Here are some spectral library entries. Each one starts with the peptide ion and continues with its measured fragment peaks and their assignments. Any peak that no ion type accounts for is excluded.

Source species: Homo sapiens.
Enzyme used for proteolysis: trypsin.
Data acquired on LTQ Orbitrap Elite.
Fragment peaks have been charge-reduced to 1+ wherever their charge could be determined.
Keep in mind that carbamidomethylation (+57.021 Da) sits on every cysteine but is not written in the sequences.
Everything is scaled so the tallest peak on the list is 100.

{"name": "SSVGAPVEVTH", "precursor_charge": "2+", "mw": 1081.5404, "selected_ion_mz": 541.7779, "peak_mz": [809.412,681.358,526.286,485.234,425.241,384.186,356.191,331.160,256.127,228.134,197.129,175.072,157.098,156.078,147.076,129.066,110.071], "y": [26,100,6,9,7,6,7,8,31,7,5,11,12,16,5,6,5], "ann": ["y8","y6","PVEVT internal","y4","PVEV internal","b5-H2O","y3","b4","b3-H2O","VGA internal","PV internal","b2","VG internal","y1","a2","GA internal","imm H"]}
Probability: 99%

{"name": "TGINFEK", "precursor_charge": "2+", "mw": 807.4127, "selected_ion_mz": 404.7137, "peak_mz": [707.372,650.348,537.267,520.238,423.224,395.706,391.162,285.156,276.156,258.146,159.077,147.113,131.082,130.086,129.102,120.081], "y": [100,45,64,11,22,4,9,8,13,10,29,16,27,11,12,7], "ann": ["y6","y5","y4","y4-NH3","y3","p-H2O²⁺","NFE internal","GIN internal","y2","y2-H2O","b2","y1","a2","y1-NH3","y1-H2O","imm F"]}
Probability: 99%

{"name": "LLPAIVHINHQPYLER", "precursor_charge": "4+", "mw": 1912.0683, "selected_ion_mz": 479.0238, "peak_mz": [1686.914,1669.895,1589.864,1518.821,1405.735,1306.668,1056.531,677.362,645.332,580.307,518.312,417.247,394.208,350.217,339.185,330.183,282.181,227.177,199.180,175.119,169.097,141.102,110.072], "y": [22,18,24,32,22,39,9,100,8,7,6,10,7,6,19,12,12,16,65,12,34,27,19], "ann": ["y14","y14-NH3","y13","y12","y11","y10","y8","y5","y10-NH3²⁺","y4","PAIVH internal","y3","y6-H2O²⁺","IVH internal","y5²⁺","y5-H2O²⁺","LPA internal","b2","a2","y1","PA internal","PA-CO internal","imm H"]}
Probability: 99%

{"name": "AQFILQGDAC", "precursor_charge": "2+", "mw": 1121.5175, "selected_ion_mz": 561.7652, "peak_mz": [460.254,422.133,347.171,250.086,200.102,183.077,179.048,133.044,120.081], "y": [22,10,52,27,55,20,100,14,13], "ann": ["b4","y4","b3","y2","b2","b2-NH3","y1","imm C(cam)","imm F"]}
Probability: 99%